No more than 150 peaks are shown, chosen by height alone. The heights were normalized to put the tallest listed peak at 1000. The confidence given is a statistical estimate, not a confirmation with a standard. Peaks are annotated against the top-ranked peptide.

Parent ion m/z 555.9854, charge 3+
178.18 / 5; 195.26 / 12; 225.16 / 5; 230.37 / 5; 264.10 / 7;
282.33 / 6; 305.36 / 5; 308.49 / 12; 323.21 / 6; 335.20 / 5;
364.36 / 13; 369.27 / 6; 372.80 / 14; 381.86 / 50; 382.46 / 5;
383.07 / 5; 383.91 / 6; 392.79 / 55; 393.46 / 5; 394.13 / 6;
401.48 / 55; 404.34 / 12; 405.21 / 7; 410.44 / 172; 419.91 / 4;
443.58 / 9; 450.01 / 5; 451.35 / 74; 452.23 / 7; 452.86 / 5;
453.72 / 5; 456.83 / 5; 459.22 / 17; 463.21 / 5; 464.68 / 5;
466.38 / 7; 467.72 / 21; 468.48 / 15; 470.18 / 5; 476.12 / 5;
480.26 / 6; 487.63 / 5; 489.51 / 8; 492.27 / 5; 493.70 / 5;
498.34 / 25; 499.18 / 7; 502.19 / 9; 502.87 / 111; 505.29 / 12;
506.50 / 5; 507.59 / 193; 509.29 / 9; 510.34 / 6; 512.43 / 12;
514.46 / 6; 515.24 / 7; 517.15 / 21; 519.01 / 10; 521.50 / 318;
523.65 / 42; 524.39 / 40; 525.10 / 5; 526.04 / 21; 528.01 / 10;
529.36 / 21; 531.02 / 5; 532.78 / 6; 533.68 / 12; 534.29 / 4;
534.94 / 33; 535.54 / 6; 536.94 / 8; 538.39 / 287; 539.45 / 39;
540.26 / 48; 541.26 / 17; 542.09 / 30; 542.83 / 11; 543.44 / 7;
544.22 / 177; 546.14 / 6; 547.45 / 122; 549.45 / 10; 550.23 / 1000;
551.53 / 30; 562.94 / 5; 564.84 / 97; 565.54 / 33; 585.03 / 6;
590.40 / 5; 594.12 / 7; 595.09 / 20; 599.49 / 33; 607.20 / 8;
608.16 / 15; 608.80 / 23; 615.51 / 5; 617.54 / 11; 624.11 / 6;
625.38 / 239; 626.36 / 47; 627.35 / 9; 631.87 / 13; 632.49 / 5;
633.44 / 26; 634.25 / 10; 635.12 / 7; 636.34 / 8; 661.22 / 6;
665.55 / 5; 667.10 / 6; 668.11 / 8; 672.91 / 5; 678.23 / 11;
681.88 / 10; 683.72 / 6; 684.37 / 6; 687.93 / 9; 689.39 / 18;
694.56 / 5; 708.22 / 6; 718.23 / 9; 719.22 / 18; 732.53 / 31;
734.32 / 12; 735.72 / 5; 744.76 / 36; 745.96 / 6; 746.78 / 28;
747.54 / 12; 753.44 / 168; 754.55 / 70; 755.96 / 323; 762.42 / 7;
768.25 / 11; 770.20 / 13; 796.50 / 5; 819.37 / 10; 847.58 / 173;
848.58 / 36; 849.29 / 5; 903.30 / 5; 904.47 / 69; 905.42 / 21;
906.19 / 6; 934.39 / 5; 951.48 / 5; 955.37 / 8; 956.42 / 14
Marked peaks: y1 +K[TMTpro] 451.35, y2 +S 538.39, y3 +S 625.38, y5^2 +GH 410.44, y6^2 +D 467.72, b3 +[TMTpro]-VTQ 633.44, b4 +V 732.53, b5 +D 847.58, b6 +G 904.47, b7^2 +H 521.50, b8^2 +S 564.84, p-18^3 550.23, y1 iso1 452.23, y2 iso1 539.45, y3 iso1 626.36, b3 iso1 634.25, b5 iso1 848.58, b6 iso1 905.42
Best candidate: [TMTpro]-VTQVDGHSSK[TMTpro]
ID confidence: 99%
Chemical formula: C59[13C]14H122N16[15N]4O23
Calculated mass: 1664.9343 Da
Precursor mass error: +0.1 ppm
Matched intensity: 50%
Source protein: Eukaryotic translation elongation factor 1 epsilon-1 (EEF1E1, O43324)
Species: Homo sapiens

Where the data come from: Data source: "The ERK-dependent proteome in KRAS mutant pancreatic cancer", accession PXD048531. The material is from Homo sapiens. Experimental condition: material: cultured cells; health: pancreatic ductal adenocarcinoma (KRAS mutant); extract: total peptides (global proteome); multiplexed conditions: SCH772984 1 uM vs vehicle (DMSO), 1 h and 24 h; fraction: 16. Protease used: trypsin. Precursors were fragmented using CID; instrument: Orbitrap Fusion Lumos. Fragment m/z values are accurate only to about 0.5.